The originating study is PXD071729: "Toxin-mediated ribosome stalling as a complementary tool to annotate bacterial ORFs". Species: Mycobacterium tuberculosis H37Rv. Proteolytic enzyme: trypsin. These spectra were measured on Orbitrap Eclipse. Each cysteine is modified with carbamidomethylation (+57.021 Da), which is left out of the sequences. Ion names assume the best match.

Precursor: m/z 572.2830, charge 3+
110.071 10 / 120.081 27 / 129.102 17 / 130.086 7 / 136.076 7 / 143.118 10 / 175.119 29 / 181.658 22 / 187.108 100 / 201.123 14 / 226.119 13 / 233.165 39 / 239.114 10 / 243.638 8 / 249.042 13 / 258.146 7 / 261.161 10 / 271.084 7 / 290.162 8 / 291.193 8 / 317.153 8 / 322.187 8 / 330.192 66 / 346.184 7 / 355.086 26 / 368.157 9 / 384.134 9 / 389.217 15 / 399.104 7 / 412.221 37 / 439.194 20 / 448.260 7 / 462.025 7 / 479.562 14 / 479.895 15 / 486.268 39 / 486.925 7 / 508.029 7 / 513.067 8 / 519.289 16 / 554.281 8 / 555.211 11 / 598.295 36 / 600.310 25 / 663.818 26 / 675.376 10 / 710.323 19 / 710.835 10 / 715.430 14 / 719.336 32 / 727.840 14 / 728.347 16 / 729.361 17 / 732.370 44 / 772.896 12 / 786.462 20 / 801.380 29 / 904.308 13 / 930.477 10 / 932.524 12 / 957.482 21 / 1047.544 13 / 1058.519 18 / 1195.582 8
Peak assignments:
233.165  a2
486.268  y4
598.295  y10^2
719.336  y12-NH3^2
175.119  y1
801.380  y13^2
120.081  immonium F
663.818  b11^2
600.310  y5
1058.519  y9
729.361  y6
728.347  y12^2 M+1
389.217  b3
727.840  y12^2
261.161  b2
110.071  immonium H
1195.582  y10
243.638  y4^2
Putative IDs:
* LFQMHSNKENPVDR: confident, 99%
Molecular formula: C73H115N23O23S | Theoretical neutral mass: 1713.8257 Da | Matched intensity: 35% | Bond coverage: 10 of 13 | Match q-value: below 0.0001 | Protein: Elongation factor G (fusA, P9WNM7) | Position in protein: 360-373 | Neutral mass: 1713.827 Da | Order taken from the database: S6-K8, V12-D13
Looks chimeric with: THEAPPVPGAPA (2+, m/z 572.29): y2 187.108, b2 239.114, y3 258.146, b3 368.157, y5 412.221, b4 439.194, b7 732.370, b10 957.482